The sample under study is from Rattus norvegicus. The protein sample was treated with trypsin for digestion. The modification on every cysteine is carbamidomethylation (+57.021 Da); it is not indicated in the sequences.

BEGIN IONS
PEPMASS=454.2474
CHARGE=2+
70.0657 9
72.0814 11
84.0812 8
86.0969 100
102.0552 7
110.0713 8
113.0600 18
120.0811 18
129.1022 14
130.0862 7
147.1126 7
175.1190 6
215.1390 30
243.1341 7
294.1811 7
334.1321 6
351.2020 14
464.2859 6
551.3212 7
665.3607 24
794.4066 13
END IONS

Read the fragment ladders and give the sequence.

The precursor is at m/z 454.2474, its charge is 2+, and its neutral mass is 906.480 Da.

y ladder from the C-terminus, baseline water + proton = 19.018:
y1 147.1126: +128.0948 = K
y2 294.1811: +147.0685 = F
y3 351.2020: +57.0209 = G
y4 464.2859: +113.0839 = L/I
y5 551.3212: +87.0353 = S
y6 665.3607: +114.0395 = N
y7 794.4066: +129.0459 = E
The last y ion falls 113.08 short of MH+, which corresponds to L/I

We match the spectrum to LENSLGFK, calculated mass 906.481 Da. Note that the steps do not separate L from I.

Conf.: 0.99
Peak annotations:
147.1126: y1
294.1811: y2
351.2020: y3
464.2859: y4
551.3212: y5
665.3607: y6
794.4066: y7
243.1341: b2
129.1022: y1-H2O
130.0862: y1-NH3
215.1390: a2
84.0812: immonium K-NH3
86.0969: immonium L/I
102.0552: immonium E
120.0811: immonium F